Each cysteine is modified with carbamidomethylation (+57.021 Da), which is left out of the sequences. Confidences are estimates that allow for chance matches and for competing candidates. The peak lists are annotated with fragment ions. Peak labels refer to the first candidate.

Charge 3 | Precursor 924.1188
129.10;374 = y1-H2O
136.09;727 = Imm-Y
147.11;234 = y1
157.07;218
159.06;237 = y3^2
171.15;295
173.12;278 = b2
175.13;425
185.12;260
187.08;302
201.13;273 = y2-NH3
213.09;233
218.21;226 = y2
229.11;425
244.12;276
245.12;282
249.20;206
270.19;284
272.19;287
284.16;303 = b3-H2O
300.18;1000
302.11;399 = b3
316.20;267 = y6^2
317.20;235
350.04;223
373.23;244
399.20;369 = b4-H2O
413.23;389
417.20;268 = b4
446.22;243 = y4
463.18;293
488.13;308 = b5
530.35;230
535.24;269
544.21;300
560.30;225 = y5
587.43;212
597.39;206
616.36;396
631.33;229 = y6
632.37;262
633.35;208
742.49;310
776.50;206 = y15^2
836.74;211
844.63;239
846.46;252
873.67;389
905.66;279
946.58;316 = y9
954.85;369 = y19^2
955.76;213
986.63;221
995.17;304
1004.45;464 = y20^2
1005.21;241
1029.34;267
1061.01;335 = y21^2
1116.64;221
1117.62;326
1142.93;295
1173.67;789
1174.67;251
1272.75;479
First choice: DGEDAYLVVAADKGTATFSDIANEVAK
Est. probability: 99%
Competing matches: none found
Mods: none; Molecular formula: C120H188N30O45; Monoisotopic mass: 2769.3345 Da; Share of listed intensity explained: 33%; Bonds covered: 15 of 26; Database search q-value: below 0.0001; Protein match: NAD-specific glutamate dehydrogenase (gdh, A0R1C2); Protein positions: 877-903; Precursor neutral mass: 2769.335 Da; Stretches of unproven order: D1-G2, V9-D12, K13-F18, S19-I21

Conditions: Organism: Mycolicibacterium smegmatis. Conditions of this sample: material: whole cells; medium: Middlebrook 7H9; time: mid-exponential phase (OD600 0.8); genotype: wild type. Digested with trypsin. Instrument for these spectra: Orbitrap Fusion. Fragment tolerance: 0.5 m/z.